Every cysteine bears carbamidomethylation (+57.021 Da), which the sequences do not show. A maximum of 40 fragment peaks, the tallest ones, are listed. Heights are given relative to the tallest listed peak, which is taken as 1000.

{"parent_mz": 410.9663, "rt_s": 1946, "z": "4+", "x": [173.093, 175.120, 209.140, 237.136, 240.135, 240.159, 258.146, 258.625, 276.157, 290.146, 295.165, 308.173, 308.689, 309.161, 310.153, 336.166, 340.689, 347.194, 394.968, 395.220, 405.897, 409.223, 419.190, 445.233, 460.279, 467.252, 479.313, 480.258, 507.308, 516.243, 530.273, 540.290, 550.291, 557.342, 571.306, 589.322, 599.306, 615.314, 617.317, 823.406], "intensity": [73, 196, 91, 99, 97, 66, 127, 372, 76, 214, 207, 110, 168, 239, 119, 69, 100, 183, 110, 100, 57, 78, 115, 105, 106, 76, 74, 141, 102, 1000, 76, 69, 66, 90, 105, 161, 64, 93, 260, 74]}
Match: GM(ox)RPIHSEKELAEK, 0.99
Modifications: oxidation on M2; Monoisotopic mass: 1639.8352 Da; Error: +0.5 ppm; Matched intensity: 24%; Bond coverage: 7 of 13; Species: Ruegeria pomeroyi; Measured neutral mass: 1639.836 Da; Residues whose order the peaks leave open: G1-P4, S7-K9, E13-K14
Annotation: y2 276.157, y3 347.194, y4 460.279, y5 589.322, y5²⁺ 295.165, y8²⁺ 467.252, y10³⁺ 395.220, b5 571.306, y2-H2O 258.146, b5-CH4SO 507.308, p-CH4SO⁴⁺ 394.968
Probable co-eluting peptide: TAHVAHVPEDR [z=3] - b2 173.093, y1 175.120, y2 290.146, b3 310.153, b4 409.223, y3 419.190, b5 480.258, y4 516.243, y5 615.314, b6 617.317, y7 823.406

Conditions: Species listed for the study: Alteromonas macleodii and Ruegeria pomeroyi DSS-3. The sample: strain: DSS-3; material: cells; medium: acetate. Digestion protease: trypsin. Instrument used: Orbitrap Fusion.